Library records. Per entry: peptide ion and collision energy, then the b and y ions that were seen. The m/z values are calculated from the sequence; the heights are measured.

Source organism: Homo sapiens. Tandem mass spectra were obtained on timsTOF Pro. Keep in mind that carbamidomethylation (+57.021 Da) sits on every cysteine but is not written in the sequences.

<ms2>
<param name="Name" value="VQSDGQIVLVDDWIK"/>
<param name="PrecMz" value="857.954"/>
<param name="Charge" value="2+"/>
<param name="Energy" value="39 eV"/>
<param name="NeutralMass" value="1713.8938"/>
<masses>228.134 430.193 446.276 561.303 615.273 676.330 728.357 775.398 827.426 888.483 940.510 987.551 1100.635 1154.605 1285.715 1487.774</masses>
<heights>54 54 71 79 61 83 60 32 52 46 79 68 100 26 93 38</heights>
<annotation>"b2" "b4" "y3" "y4" "b6" "y5" "b7" "y6" "b8" "y7" "b9" "y8" "y9" "b11" "y11" "y13"</annotation>
</ms2>

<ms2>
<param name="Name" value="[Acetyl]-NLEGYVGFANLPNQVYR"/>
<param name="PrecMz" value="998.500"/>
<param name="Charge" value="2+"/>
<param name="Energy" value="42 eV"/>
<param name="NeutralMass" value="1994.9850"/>
<masses>270.145 338.182 399.187 437.251 456.209 565.309 619.272 679.352 718.341 775.362 776.405 889.489 922.430 993.468 1003.532 1074.569 1220.595 1221.637 1278.659 1317.647 1377.727</masses>
<heights>32 43 71 30 100 50 59 14 75 24 81 28 13 15 45 31 6 11 27 31 18</heights>
<annotation>"b2" "y2" "b3" "y3" "b4" "y4" "b5" "y5" "b6" "b7" "y6" "y7" "b8" "b9" "y8" "y9" "b11" "y10" "y11" "b12" "y12"</annotation>
</ms2>

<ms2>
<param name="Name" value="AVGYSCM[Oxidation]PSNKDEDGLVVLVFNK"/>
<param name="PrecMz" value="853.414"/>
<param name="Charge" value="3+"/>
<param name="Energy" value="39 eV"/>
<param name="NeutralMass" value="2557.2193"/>
<masses>228.134 360.226 408.224 466.302 478.230 507.293 620.377 638.260 719.445 728.298 785.296 785.811 795.430 814.322 818.513 870.864 882.348 887.473 920.398 931.598 960.990 969.932 988.619 1041.006 1076.008 1084.522 1103.646 1166.053 1194.564 1347.715</masses>
<heights>100 22 47 49 33 53 74 45 69 56 10 37 20 89 27 12 47 45 12 58 28 48 11 10 59 49 36 52 71 26</heights>
<annotation>"b3" "y6++" "y3" "y8++" "b5" "y4" "y5" "b6" "y6" "b13++" "b7" "b14++" "y14++" "b15++" "y7" "b16++" "b8" "y16++" "b17++" "y8" "y17++" "b18++" "y9" "y18++" "b20++" "y19++" "y10" "y20++" "y21++" "y12"</annotation>
</ms2>